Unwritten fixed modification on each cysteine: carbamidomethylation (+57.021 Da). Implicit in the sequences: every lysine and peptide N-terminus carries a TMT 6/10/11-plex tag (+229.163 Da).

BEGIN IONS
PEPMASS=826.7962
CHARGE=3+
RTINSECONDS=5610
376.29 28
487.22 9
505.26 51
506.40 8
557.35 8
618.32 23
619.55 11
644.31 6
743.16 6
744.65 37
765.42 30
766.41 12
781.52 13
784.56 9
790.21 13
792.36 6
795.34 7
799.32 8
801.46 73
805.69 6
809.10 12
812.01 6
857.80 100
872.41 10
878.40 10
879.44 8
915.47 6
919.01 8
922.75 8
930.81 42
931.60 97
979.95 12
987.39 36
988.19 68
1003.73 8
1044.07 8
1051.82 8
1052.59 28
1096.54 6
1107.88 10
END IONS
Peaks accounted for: 376.29 y1 | 505.26 y2 | 618.32 y3 | 765.42 y4 | 878.40 y5 | 872.41 b6 | 744.65 b11^2 | 857.80 b13^2 | 930.81 b14^2 | 987.39 b15^2 | 1051.82 b16^2 | 487.22 y2-H2O | 1096.54 b8-H2O | 506.40 y2 M+1 | 766.41 y4 M+1
Putative IDs:
#1 LINSQSELEDEILFLEK [high, 90%]
Theoretical neutral mass: 2477.3671 Da
Precursor error: -0.1 ppm
Share of listed intensity explained: 48%
Bond coverage: 7 of 16
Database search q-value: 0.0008
Neutral mass: 2477.367 Da

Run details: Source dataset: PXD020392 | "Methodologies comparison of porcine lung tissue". Taxonomy: Sus scrofa domesticus. Experimental condition: material: lung tissue; tmt mix: control and hydrogen sulfide inhalation lung samples; fraction: fraction 4. Enzyme: trypsin. The measurements used Orbitrap Fusion Lumos as the mass spectrometer and CID for fragmentation. Fragments were measured at unit resolution, so match them within 0.5 m/z.